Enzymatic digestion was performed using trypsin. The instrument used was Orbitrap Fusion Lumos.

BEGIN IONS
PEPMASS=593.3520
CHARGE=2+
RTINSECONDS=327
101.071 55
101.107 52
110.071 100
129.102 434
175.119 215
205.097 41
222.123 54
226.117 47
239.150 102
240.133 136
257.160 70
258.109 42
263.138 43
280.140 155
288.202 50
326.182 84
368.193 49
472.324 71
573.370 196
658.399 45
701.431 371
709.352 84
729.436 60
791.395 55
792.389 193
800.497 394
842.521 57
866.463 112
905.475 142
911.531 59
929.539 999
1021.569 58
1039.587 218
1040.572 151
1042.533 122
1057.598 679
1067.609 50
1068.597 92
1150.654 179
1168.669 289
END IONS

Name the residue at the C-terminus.
Arginine, i.e. R.

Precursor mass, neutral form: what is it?
A neutral mass of 1184.689 Da follows from (m/z − 1.00728) × 2.

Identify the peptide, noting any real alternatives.
KQEVQTAILR
Probability: 99%

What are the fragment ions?
929.539 -> y8, 1057.598 -> y9, 800.497 -> y7, 701.431 -> y6, 1039.587 -> y9-H2O, 175.119 -> y1, 573.370 -> y5, 1040.572 -> y9-NH3, 240.133 -> b2-NH3, 239.150 -> b2-H2O, 472.324 -> y4, 257.160 -> b2, 911.531 -> y8-H2O, 101.071 -> Q immonium, 101.107 -> a1, 288.202 -> y2, 368.193 -> b3-H2O, 258.109 -> int(QE)

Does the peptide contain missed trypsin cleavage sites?
The number of missed sites is 1: after K1.